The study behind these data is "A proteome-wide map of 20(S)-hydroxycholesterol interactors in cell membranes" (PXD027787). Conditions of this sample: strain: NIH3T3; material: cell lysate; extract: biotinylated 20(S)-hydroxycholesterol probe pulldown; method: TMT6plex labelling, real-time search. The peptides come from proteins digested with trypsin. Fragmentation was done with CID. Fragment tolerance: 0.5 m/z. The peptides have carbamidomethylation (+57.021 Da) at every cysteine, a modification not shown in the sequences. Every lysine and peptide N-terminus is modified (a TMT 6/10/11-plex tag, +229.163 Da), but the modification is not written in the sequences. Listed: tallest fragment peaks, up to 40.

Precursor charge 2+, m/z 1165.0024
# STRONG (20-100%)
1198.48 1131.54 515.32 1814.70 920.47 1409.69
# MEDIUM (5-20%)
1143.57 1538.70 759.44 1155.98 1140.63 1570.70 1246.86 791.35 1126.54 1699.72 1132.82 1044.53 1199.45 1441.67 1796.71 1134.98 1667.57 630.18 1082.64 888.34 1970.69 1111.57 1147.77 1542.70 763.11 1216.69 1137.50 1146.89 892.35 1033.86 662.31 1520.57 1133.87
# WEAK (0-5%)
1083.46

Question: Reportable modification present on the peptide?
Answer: Nope.

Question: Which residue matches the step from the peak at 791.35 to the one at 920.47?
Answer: Peak-to-peak difference 129.12; matches glutamate (E), residue mass 129.04.

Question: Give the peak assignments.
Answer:
- y4, 515.32
- y5, 630.18
- y6, 759.44
- y7, 888.34
- y9, 1044.53
- y10, 1131.54
- y11, 1246.86
- y12, 1409.69
- y13, 1538.70
- y14, 1667.57
- y17, 1970.69
- b4, 662.31
- b5, 791.35
- b6, 920.47
- b8, 1198.48
- b11, 1441.67
- b12, 1570.70
- b13, 1699.72
- b14, 1814.70
- y13-18, 1520.57
- a6, 892.35
- a12, 1542.70
- p-18^2+, 1155.98
- b8 isotope, 1199.45

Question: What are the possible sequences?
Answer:
1. ESSEEEYDSGVEEDGWPR (99%)

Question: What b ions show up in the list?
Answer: b4, b5, b6, b8, b11, b12, b13 and b14.